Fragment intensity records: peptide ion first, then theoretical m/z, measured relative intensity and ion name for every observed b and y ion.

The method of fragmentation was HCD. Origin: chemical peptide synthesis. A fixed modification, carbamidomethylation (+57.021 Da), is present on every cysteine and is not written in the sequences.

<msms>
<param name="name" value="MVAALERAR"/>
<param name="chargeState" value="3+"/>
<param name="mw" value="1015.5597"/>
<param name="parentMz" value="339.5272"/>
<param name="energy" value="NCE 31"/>
<mz>175.119 201.632 231.116 246.156 266.154 322.696 358.214 393.733 402.257 443.267 531.300 644.384 715.421 786.458</mz>
<intensity>0.110 0.080 0.030 0.030 0.010 0.050 0.130 1.000 0.020 0.510 0.030 0.020 0.030 0.010</intensity>
<label>"y_1" "y_3 2+" "b_2" "y_2" "y_4 2+" "y_5 2+" "y_6 2+" "y_7 2+" "y_3" "y_8 2+" "y_4" "y_5" "y_6" "y_7"</label>
</msms>

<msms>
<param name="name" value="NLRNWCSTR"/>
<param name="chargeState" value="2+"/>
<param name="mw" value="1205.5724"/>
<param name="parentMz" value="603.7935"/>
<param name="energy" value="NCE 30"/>
<mz>175.119 228.134 276.167 363.199 384.235 490.230 498.278 523.229 684.358 709.309 823.352 844.388 931.420 1032.468</mz>
<intensity>1.000 0.320 0.100 0.250 0.230 0.230 0.090 0.220 0.110 0.300 0.880 0.270 0.250 0.300</intensity>
<label>"y_1" "b_2" "y_2" "y_3" "b_3" "y_7 2+" "b_4" "y_4" "b_5" "y_5" "y_6" "b_6" "b_7" "b_8"</label>
</msms>

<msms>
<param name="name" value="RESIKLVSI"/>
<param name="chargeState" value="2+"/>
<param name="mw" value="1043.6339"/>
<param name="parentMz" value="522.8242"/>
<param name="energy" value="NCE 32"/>
<mz>132.102 219.134 307.685 318.202 364.227 373.183 413.761 457.277 486.267 559.381 614.362 727.446 826.515</mz>
<intensity>0.170 0.860 0.050 0.100 0.560 0.040 0.850 0.210 0.400 0.030 1.000 0.790 0.590</intensity>
<label>"y_1" "y_2" "b_5 2+" "y_3" "b_6 2+" "b_3" "b_7 2+" "b_8 2+" "b_4" "y_5" "b_5" "b_6" "b_7"</label>
</msms>

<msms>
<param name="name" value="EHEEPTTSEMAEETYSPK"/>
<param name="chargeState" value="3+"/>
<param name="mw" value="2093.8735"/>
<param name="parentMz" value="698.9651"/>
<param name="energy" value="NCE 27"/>
<mz>147.113 244.166 267.109 331.198 362.151 456.191 462.719 494.261 520.712 525.194 528.239 586.232 595.309 621.751 622.247 686.272 723.294 724.351 801.317 824.342 853.394 911.374 924.431 1040.417 1055.471 1171.457 1184.514 1242.494 1271.546 1371.537</mz>
<intensity>0.100 0.470 0.060 0.590 0.070 0.060 0.050 0.150 0.260 0.230 0.110 0.200 0.250 0.070 0.120 0.100 0.150 0.540 0.070 0.200 0.950 0.120 1.000 0.820 0.500 0.190 0.100 0.130 0.070 0.060</intensity>
<label>"y_1" "y_2" "b_2" "y_3" "b_6 2+" "b_8 2+" "y_8 2+" "y_4" "b_9 2+" "b_4" "y_9 2+" "b_10 2+" "y_5" "b_11 2+" "b_5" "b_12 2+" "b_6" "y_6" "b_14 2+" "b_7" "y_7" "b_8" "y_8" "b_9" "y_9" "b_10" "y_10" "b_11" "y_11" "b_12"</label>
</msms>

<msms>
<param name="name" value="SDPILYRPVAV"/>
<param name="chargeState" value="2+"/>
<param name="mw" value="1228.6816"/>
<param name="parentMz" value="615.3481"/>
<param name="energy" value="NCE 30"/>
<mz>118.086 189.123 203.066 300.119 385.245 413.203 514.319 526.287 541.346 689.350 704.409 817.493 845.452 930.577 1027.630 1041.573 1112.610</mz>
<intensity>0.060 0.110 0.110 0.320 0.060 0.170 0.920 0.110 0.160 0.020 0.640 1.000 0.050 0.190 0.140 0.030 0.020</intensity>
<label>"y_1" "y_2" "b_2" "b_3" "y_4" "b_4" "y_9 2+" "b_5" "y_5" "b_6" "y_6" "y_7" "b_7" "y_8" "y_9" "b_9" "b_10"</label>
</msms>

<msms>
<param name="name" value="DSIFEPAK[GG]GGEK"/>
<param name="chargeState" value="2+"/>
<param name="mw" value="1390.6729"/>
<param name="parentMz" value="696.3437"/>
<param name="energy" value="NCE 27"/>
<mz>147.113 203.066 316.150 333.177 390.198 400.717 463.219 538.772 592.261 595.314 632.336 638.830 703.373 800.426 929.469 1002.489 1076.537 1189.621 1245.575</mz>
<intensity>0.030 0.040 0.210 0.010 0.090 0.100 0.110 0.090 0.060 0.050 0.050 0.020 0.040 1.000 0.330 0.020 0.420 0.020 0.010</intensity>
<label>"y_1" "b_2" "b_3" "y_3" "y_4" "y_7 2+" "b_4" "y_9 2+" "b_5" "y_10 2+" "y_5" "y_11 2+" "y_6" "y_7" "y_8" "b_8" "y_9" "y_10" "b_11"</label>
</msms>

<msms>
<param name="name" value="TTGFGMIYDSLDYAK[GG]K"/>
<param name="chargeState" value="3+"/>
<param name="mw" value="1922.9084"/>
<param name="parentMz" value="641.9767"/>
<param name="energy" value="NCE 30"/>
<mz>147.113 203.103 260.124 312.179 389.251 426.235 460.288 464.214 469.751 595.254 608.796 623.351 665.338 708.339 730.858 738.378 759.369 832.903 851.462 861.414 871.402 938.494 986.429 1053.521 1073.461 1216.584 1329.668</mz>
<intensity>0.120 0.340 0.060 0.020 0.300 0.030 0.380 0.030 0.030 0.150 0.070 0.510 0.070 0.160 0.030 1.000 0.070 0.030 0.250 0.070 0.050 0.330 0.050 0.410 0.030 0.470 0.110</intensity>
<label>"y_1" "b_2" "b_3" "y_4 2+" "y_2" "y_6 2+" "y_3" "b_5" "y_7 2+" "b_6" "y_9 2+" "y_4" "y_10 2+" "b_7" "y_11 2+" "y_5" "y_12 2+" "y_13 2+" "y_6" "y_14 2+" "b_8" "y_7" "b_9" "y_8" "b_10" "y_9" "y_10"</label>
</msms>

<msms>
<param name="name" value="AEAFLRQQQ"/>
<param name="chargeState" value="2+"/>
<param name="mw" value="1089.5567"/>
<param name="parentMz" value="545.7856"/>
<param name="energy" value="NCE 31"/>
<mz>147.076 201.087 272.124 275.135 410.227 419.193 445.746 559.295 672.379 688.378 816.436 819.447 890.484 944.495 1019.527</mz>
<intensity>0.170 1.000 0.320 0.020 0.030 0.020 0.030 0.340 0.520 0.070 0.090 0.510 0.910 0.160 0.020</intensity>
<label>"y_1" "b_2" "b_3" "y_2" "y_6 2+" "b_4" "y_7 2+" "y_4" "y_5" "b_6" "b_7" "y_6" "y_7" "b_8" "y_8"</label>
</msms>

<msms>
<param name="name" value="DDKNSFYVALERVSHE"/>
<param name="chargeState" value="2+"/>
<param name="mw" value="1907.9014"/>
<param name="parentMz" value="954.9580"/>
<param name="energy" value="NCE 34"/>
<mz>148.060 231.061 285.119 359.156 372.151 471.220 473.199 560.231 627.321 756.363 869.448 940.485</mz>
<intensity>0.260 0.090 0.490 0.180 0.280 0.100 0.360 0.160 0.380 0.280 0.370 1.000</intensity>
<label>"y_1" "b_2" "y_2" "b_3" "y_3" "y_4" "b_4" "b_5" "y_5" "y_6" "y_7" "y_8"</label>
</msms>

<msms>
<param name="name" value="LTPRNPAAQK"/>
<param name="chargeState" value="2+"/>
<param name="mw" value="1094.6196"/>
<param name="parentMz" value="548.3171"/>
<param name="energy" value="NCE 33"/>
<mz>147.113 215.139 275.171 346.208 441.251 491.775 514.298 582.336 750.426 821.463 881.495 949.521</mz>
<intensity>0.700 0.360 0.160 0.250 1.000 0.250 0.130 0.220 0.440 0.890 1.000 0.540</intensity>
<label>"y_1" "b_2" "y_2" "y_3" "y_8 2+" "y_9 2+" "y_5" "b_5" "b_7" "b_8" "y_8" "b_9"</label>
</msms>

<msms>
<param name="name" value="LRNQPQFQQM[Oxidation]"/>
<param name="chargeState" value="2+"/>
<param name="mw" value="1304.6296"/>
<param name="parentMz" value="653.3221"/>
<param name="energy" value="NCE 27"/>
<mz>166.053 270.192 294.112 369.206 384.235 422.170 442.741 506.770 512.294 569.239 570.799 609.347 697.297 737.405 794.350 884.474 1012.532 1036.452 1140.591</mz>
<intensity>0.440 0.070 0.350 0.050 0.080 0.130 0.090 0.140 1.000 0.140 0.150 0.060 0.030 0.640 0.450 0.590 0.840 0.020 0.340</intensity>
<label>"y_1" "b_2" "y_2" "b_6 2+" "b_3" "y_3" "b_7 2+" "b_8 2+" "b_4" "y_4" "b_9 2+" "b_5" "y_5" "b_6" "y_6" "b_7" "b_8" "y_8" "b_9"</label>
</msms>

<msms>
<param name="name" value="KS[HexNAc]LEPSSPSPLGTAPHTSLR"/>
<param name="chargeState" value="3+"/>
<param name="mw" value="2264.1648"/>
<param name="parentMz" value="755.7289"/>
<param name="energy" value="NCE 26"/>
<mz>175.119 355.701 375.235 441.743 470.254 476.283 575.322 613.342 661.340 667.365 710.394 710.881 781.432 802.923 867.444 882.479 895.452 923.987 939.501 1052.585 1116.542 1149.637 1604.839</mz>
<intensity>0.040 0.370 0.030 0.040 0.150 0.040 0.490 0.040 0.070 0.070 1.000 0.030 0.170 0.460 0.030 0.070 0.100 0.030 0.370 0.030 0.130 0.090 0.030</intensity>
<label>"y_1" "y_6 2+" "y_3" "y_8 2+" "y_9 2+" "y_4" "y_11 2+" "y_5" "b_4" "y_13 2+" "y_6" "y_14 2+" "y_7" "y_16 2+" "y_17 2+" "y_8" "b_16 2+" "y_18 2+" "y_9" "y_10" "b_9" "y_11" "y_16"</label>
</msms>

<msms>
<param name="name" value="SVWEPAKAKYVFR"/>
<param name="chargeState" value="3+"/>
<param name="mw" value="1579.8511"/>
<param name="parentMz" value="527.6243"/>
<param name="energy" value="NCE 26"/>
<mz>175.119 187.108 292.663 322.187 373.187 421.256 456.277 491.795 502.230 540.322 584.319 604.843 697.883 712.414 783.451 1079.636</mz>
<intensity>0.020 0.270 0.010 0.010 0.040 0.020 0.020 0.020 0.020 0.900 0.050 0.170 1.000 0.010 0.020 0.030</intensity>
<label>"y_1" "b_2" "y_4 2+" "y_2" "b_3" "y_3" "y_7 2+" "y_8 2+" "b_4" "y_9 2+" "y_4" "y_10 2+" "y_11 2+" "y_5" "y_6" "y_9"</label>
</msms>

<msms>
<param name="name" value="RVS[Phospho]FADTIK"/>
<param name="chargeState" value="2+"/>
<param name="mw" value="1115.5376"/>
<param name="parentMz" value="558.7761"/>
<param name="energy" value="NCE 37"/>
<mz>147.113 256.177 260.197 361.245 423.175 429.181 476.271 547.309 570.244 641.281 694.377 756.308 857.355</mz>
<intensity>1.000 0.170 0.220 0.210 0.030 0.030 0.050 0.030 0.030 0.200 0.040 0.320 0.060</intensity>
<label>"y_1" "b_2" "y_2" "y_3" "b_3" "b_7 2+" "y_4" "y_5" "b_4" "b_5" "y_6" "b_6" "b_7"</label>
</msms>